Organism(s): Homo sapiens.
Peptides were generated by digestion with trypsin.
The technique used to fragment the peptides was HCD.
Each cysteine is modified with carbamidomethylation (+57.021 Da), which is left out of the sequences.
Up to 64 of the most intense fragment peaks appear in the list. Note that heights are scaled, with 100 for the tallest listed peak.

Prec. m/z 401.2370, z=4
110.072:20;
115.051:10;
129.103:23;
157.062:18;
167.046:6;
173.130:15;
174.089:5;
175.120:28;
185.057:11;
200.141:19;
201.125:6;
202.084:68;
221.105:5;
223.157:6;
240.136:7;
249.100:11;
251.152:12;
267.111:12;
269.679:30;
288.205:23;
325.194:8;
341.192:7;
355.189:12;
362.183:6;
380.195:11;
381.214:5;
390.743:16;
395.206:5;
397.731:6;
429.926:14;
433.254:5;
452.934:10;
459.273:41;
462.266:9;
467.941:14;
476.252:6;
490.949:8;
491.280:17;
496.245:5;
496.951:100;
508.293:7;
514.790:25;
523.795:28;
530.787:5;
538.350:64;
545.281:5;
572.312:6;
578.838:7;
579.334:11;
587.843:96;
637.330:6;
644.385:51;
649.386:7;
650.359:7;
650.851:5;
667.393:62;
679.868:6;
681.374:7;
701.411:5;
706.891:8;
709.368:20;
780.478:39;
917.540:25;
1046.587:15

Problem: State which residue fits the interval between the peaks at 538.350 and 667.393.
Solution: With a residue mass of 129.043, glutamate (E) matches the gap of 129.043.

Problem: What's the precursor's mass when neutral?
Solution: 1600.919 Da [(m/z − 1.00728) × 4].

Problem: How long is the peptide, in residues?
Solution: The peptide is 13 residues long.

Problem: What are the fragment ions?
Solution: 175.120 -> y1, 288.205 -> y2, 538.350 -> y4, 269.679 -> y4^2, 667.393 -> y5, 780.478 -> y6, 390.743 -> y6^2, 917.540 -> y7, 459.273 -> y7^2, 1046.587 -> y8, 523.795 -> y8^2, 587.843 -> y9^2, 644.385 -> y10^2, 429.926 -> y10^3, 701.411 -> y11^2, 467.941 -> y11^3, 496.951 -> y12^3, 201.125 -> b2, 649.386 -> y5-H2O, 325.194 -> y5-H2O^2, 514.790 -> y8-H2O^2, 578.838 -> y9-H2O^2, 579.334 -> y9-NH3^2, 173.130 -> a2, 174.089 -> internal-SN-CO, 202.084 -> internal-SN, 223.157 -> internal-HL-CO, 249.100 -> internal-EH-H2O, 251.152 -> internal-HL, 267.111 -> internal-EH, 362.183 -> internal-EHL-H2O, 380.195 -> internal-EHL, 395.206 -> internal-KEH, 508.293 -> internal-IKEH, 110.072 -> Imm-H

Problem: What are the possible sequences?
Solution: ISNIKEHLEHLLR (prob. 0.99)

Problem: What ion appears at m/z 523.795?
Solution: The peak at m/z 523.795 is assigned to y8^2, which represents the last 8 residues (EHLEHLLR), charge 2+.